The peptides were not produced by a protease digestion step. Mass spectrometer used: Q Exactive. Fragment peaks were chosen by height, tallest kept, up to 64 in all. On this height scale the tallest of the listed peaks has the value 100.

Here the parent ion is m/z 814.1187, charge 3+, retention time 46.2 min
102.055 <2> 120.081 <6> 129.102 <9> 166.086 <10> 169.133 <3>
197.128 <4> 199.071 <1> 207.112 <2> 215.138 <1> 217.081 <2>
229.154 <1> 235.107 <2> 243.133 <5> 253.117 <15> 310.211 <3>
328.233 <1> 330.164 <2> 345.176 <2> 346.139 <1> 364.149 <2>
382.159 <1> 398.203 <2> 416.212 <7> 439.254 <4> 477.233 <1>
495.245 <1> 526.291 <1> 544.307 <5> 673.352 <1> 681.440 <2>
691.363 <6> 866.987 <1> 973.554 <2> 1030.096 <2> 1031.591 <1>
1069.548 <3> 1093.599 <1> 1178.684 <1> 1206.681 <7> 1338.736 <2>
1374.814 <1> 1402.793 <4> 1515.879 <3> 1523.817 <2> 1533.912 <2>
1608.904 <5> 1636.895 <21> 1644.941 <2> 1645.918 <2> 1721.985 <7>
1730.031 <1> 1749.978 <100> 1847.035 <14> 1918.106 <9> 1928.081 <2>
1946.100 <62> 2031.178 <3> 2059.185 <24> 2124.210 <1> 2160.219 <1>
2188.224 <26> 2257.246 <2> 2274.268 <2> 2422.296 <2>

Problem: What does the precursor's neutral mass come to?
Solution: Subtract 1.00728 from the m/z and multiply the result by 3: 2439.334 Da.

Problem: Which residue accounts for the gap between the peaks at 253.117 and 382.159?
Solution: Gap: 129.042 | Match: glutamate (E) | Residue mass: 129.043

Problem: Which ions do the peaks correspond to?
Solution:
b16	1749.978
b18	1946.100
b20	2188.224
b19	2059.185
b15	1636.895
y2	253.117
b17	1847.035
y1	166.086
a18	1918.106
a16	1721.985
b4	416.212
y6	691.363
imm(F)	120.081
int(LE)	243.133
b5	544.307
a15	1608.904
int(PVLE)	439.254
int(PV)	197.128
int(LPV)	310.211
int(PV-CO)	169.133
b10	1069.548
a19	2031.178
int(LES)	330.164
b18++	973.554
imm(E)	102.055
b4-H2O	398.203
b14	1523.817
y3-H2O	364.149
y2-H2O	235.107
b2	217.081
b21-H2O	2257.246
b19++	1030.096
b18-H2O	1928.081
b3	345.176
b12	1338.736
int(LE-CO)	215.138
b5-H2O	526.291
a20	2160.219
y4-H2O	477.233
b16-NH3++	866.987
y3	382.159
int(KAK)	328.233
y4	495.245
b2-H2O	199.071
y6-H2O	673.352

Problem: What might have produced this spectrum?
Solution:
1. SEKAKPALEDLRQGLLPVLESF (confidence 0.99)

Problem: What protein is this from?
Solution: Apolipoprotein A-I (APOA1, P02647), residues 228 to 249.

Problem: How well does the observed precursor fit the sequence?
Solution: Computed m/z 814.1197, giving -1.3 ppm error.

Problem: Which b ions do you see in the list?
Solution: b2, b3, b4, b5, b10, b12, b14, b15, b16, b17, b18, b19 and b20.